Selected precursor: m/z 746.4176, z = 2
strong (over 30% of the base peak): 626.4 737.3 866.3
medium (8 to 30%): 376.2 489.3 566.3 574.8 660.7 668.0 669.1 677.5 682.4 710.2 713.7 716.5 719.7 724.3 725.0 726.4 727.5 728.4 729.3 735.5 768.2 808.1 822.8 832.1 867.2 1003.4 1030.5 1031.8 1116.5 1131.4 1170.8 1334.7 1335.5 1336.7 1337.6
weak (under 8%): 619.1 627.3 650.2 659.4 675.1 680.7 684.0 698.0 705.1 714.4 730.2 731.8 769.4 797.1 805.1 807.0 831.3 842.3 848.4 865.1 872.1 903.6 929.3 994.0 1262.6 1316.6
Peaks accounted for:
376.2 y1+
489.3 y2+
626.4 y3+
1030.5 y7+
1131.4 y8+
566.3 y8++
650.2 b4+
866.3 b6+
1003.4 b7+
1116.5 b8+
848.4 b6-H2O+
737.3 precursor-H2O++
627.3 y3+ isotope
867.2 b6+ isotope
Candidate: (tmt)-MTTSTDHLK(tmt)
Est. probability: 0.99
Modified residues: a TMT 6/10/11-plex tag on the N-terminus and a TMT 6/10/11-plex tag on K9; Chemical formula: C58[13C]8H112N14[15N]2O20S; Calculated mass: 1490.8169 Da; Precursor error: +2.5 ppm; Explained intensity: 41%; Protein match: Integrin alpha-1 (ITGA1, P56199); Organism: Homo sapiens; Observed mass: 1490.821 Da; Residues the ladder does not order: T3-S4, T5-D6

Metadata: The biological source of the sample is Homo sapiens. Proteins were cut into peptides with trypsin. MS/MS on Orbitrap Fusion, fragmentation by CID. The fragment scans are low resolution (about ±0.5 m/z).